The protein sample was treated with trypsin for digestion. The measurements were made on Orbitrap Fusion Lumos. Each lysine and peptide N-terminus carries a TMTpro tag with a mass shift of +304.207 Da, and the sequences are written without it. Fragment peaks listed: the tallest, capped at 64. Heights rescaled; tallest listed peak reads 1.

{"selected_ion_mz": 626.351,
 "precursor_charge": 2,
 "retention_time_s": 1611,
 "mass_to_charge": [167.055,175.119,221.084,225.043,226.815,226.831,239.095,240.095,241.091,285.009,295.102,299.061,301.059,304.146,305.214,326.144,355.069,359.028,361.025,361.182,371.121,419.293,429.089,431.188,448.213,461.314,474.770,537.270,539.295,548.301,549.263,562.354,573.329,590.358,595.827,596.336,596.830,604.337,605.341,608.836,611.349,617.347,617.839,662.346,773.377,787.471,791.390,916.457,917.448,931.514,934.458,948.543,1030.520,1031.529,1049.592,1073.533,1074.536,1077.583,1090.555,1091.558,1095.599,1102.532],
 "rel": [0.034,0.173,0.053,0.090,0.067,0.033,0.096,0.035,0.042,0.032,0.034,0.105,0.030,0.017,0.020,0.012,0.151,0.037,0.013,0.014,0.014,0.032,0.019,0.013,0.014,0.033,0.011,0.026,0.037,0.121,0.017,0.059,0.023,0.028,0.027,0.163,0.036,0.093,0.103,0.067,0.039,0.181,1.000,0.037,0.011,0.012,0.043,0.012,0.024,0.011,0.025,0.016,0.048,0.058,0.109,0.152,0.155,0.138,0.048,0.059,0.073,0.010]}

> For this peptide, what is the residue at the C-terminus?
Arginine, written R.

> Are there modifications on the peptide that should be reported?
No, there is none to report.

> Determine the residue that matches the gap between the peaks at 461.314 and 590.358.
The gap amounts to 129.044; the matching residue is glutamate (E) at residue mass 129.043.

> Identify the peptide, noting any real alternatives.
RELTSGER (99%)

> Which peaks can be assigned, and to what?
mz,ion
617.839,parent-NH3^2+
617.347,parent-H2O^2+
175.119,y1
1077.583,b7
1049.592,a7
791.390,y7
662.346,y6
539.295,b7^2+
461.314,b1
590.358,b2
573.329,b2-NH3
305.214,tag ion
549.263,y5
948.543,b6
361.182,y3
448.213,y4
431.188,y4-NH3
787.471,b4-NH3
773.377,y7-H2O
931.514,b6-NH3
474.770,b6^2+

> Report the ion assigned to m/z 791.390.
The annotation at m/z 791.390 is y7, which stands for the last 7 residues (ELTSGER), charge 1+.